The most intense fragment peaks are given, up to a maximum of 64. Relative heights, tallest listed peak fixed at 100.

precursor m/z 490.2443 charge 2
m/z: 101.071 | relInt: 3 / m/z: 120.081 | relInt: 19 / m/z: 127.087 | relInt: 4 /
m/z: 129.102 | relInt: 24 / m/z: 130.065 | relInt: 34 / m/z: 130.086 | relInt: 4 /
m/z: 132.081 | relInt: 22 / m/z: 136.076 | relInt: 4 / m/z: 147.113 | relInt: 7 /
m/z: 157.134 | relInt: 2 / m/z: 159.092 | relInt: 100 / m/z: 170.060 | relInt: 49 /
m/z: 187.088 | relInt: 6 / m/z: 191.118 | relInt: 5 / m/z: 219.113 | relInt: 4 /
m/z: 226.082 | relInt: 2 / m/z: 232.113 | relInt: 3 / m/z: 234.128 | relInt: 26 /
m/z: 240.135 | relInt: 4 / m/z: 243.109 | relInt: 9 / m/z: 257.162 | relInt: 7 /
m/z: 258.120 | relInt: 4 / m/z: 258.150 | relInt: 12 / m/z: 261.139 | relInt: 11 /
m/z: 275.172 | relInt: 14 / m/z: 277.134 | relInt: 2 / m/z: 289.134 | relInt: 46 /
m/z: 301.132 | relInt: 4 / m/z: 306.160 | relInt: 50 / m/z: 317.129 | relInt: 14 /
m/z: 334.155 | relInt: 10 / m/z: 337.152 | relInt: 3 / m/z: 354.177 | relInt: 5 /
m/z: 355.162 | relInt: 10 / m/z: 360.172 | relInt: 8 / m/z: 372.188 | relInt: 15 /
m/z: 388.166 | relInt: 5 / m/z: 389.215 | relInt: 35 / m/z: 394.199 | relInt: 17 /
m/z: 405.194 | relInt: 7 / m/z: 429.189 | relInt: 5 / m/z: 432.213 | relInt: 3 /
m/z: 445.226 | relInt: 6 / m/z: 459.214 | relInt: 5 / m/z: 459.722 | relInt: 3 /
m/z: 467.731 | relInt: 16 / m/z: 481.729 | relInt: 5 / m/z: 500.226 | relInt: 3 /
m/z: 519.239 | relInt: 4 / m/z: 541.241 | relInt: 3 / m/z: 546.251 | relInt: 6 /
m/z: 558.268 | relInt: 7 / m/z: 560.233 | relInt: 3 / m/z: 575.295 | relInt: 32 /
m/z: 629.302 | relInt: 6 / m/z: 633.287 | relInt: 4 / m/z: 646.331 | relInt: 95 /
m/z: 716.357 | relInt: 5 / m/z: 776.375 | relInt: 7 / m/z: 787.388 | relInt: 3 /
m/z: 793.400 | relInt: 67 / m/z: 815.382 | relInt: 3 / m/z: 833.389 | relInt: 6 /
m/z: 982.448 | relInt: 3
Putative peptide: WFAWNQK (99%)
Modifications: none
Chemical formula: C49H62N12O10
Explained intensity: 60%
Cleavages seen: 6 of 6
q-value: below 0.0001
Source protein: YCII-related protein (Celly_1335, F0RHC1)
Position in protein: 30-36
Protein's organism: Cellulophaga lytica
Residues whose order the peaks leave open: none
Explained peaks:
m/z 147.113: y1 +K
m/z 275.172: y2 +Q
m/z 389.215: y3 +N
m/z 575.295: y4 +W
m/z 646.331: y5 +A
m/z 793.400: y6 +F
m/z 334.155: b2 +WF
m/z 405.194: b3 +A
m/z 129.102: y1-H2O
m/z 130.086: y1-NH3
m/z 257.162: y2-H2O
m/z 372.188: y3-NH3
m/z 558.268: y4-NH3
m/z 629.302: y5-NH3
m/z 776.375: y6-NH3
m/z 306.160: a2
m/z 481.729: prec-NH3++
m/z 191.118: internal-FA-CO
m/z 219.113: internal-FA
m/z 243.109: internal-NQ
m/z 301.132: internal-WN
m/z 429.189: internal-WNQ
m/z 500.226: internal-AWNQ
m/z 519.239: internal-FAWN
m/z 101.071: Q immonium
m/z 120.081: F immonium
m/z 159.092: W immonium

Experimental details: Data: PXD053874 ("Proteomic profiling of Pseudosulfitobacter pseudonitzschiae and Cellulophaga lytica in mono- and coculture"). Species in the dataset: Cellulophaga lytica and Pseudosulfitobacter pseudonitzschiae. The sample: material: cells from agar colonies; medium: RMAR agar (1.2% agar). Digested with trypsin. Instrument used: Orbitrap Exploris 480. Fragmentation used: HCD.